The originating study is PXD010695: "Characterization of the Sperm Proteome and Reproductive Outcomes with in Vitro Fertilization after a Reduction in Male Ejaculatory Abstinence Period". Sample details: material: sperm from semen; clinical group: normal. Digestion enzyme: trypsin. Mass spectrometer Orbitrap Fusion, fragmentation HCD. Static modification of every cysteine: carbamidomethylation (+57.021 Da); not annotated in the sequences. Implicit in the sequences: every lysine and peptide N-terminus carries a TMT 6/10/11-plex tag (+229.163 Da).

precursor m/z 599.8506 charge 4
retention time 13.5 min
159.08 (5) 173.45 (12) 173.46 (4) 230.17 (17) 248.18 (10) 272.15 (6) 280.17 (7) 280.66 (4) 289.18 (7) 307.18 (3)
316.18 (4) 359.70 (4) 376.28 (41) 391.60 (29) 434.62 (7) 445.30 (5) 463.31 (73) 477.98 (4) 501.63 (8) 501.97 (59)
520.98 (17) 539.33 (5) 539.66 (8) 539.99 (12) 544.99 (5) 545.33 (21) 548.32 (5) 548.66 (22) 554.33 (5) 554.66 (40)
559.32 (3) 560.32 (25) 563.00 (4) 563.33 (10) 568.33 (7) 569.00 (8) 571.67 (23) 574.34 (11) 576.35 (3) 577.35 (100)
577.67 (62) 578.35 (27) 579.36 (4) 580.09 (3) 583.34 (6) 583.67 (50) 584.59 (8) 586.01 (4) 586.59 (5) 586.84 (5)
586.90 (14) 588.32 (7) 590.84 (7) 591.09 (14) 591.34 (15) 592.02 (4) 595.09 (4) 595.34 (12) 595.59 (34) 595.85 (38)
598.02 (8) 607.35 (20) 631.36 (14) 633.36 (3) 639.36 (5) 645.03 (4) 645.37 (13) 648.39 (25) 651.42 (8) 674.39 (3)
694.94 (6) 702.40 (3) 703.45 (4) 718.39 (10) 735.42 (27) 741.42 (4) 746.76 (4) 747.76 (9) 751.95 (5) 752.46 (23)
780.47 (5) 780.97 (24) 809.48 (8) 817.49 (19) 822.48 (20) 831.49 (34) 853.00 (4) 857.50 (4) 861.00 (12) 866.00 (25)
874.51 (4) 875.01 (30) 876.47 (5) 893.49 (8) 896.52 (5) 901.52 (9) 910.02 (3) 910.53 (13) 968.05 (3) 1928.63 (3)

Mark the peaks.
y1 +K: 376.28
y2 +S: 463.31
y3 +N: 577.35
y3++: 289.18
y4 +A: 648.39
y5 +S: 735.42
y7 +GT: 893.49
b4++: 586.90
b4+++: 391.60
b5++ +E: 651.42
b5+++: 434.62
b6++ +S: 694.94
b7++ +D: 752.46
b7+++: 501.97
b8++ +G: 780.97
b8+++: 520.98
b9++ +T: 831.49
b9+++: 554.66
b10++ +S: 875.01
b10+++: 583.67
b11++ +A: 910.53
b11+++: 607.35
b12+++ +N: 645.37
y2-H2O: 445.30
y3-NH3: 560.32
y3-H2O++: 280.17
y3-NH3++: 280.66
y4-NH3: 631.36
y4-NH3++: 316.18
y5-NH3: 718.39
y5-NH3++: 359.70
y7-NH3: 876.47
b9-H2O++: 822.48
b10-H2O++: 866.00
b11-H2O++: 901.52
parent-H2O++++: 595.34
parent-NH3++++: 595.59
internal GT: 159.08
intact tag: 230.17
parent-NH3++++ iso1: 595.85

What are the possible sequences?
KKIDESDGTSANSK
Certainty: 0.99

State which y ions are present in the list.
y1, y2, y3, y4, y5 and y7.

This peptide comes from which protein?
Cylicin-1 (CYLC1, P35663), residues 556 to 569.

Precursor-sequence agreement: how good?
The calculated value is m/z 599.8505, and the resulting error is +0.1 ppm.